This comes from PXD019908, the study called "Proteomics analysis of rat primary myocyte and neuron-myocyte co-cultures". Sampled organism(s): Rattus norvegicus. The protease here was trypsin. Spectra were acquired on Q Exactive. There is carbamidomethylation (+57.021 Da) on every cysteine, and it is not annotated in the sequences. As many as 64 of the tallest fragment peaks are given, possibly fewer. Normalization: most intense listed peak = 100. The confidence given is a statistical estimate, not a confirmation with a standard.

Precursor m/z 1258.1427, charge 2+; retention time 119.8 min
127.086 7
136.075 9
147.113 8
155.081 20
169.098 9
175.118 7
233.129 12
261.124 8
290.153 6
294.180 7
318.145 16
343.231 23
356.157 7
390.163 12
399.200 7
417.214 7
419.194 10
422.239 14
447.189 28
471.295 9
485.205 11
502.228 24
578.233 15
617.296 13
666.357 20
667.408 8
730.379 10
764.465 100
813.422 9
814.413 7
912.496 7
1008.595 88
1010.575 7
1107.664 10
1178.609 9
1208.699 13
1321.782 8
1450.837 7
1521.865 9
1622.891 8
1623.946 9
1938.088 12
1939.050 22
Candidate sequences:
1) GPYEMPAFTAELTVPFPPVGAPVK: 99%
Chemical formula: C120H179N25O32S | Monoisotopic mass: 2514.2869 Da | Precursor error: -6.4 ppm | Matched intensity: 77% | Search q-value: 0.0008 | Protein: Collagen type VIII alpha 1 chain (Col8a1, A0A8I6AA24) | Species: Rattus norvegicus | Neutral mass: 2514.271 Da | Specificity: one end was not made by the enzyme | Order not fixed by the main ion series: G1-P2, P6-F8, P15-F16, P18-V19, G20-A21, P22-V23
Ion assignments: 127.086 -> a2, 136.075 -> imm(Y), 147.113 -> y1, 155.081 -> b2, 169.098 -> internal PA, 233.129 -> internal PY-CO, 261.124 -> internal PY, 290.153 -> a3, 294.180 -> internal PPV, 318.145 -> b3, 343.231 -> y3, 390.163 -> internal PYE, 417.214 -> internal PAFT, 419.194 -> a4, 422.239 -> internal PPVGA, 447.189 -> b4, 471.295 -> y5, 578.233 -> b5, 617.296 -> internal PAFTAE, 667.408 -> y7, 764.465 -> y8, 912.496 -> y18-NH3(2+), 1008.595 -> y10, 1107.664 -> y11, 1208.699 -> y12, 1321.782 -> y13, 1450.837 -> y14, 1521.865 -> y15, 1622.891 -> y16, 1938.088 -> y19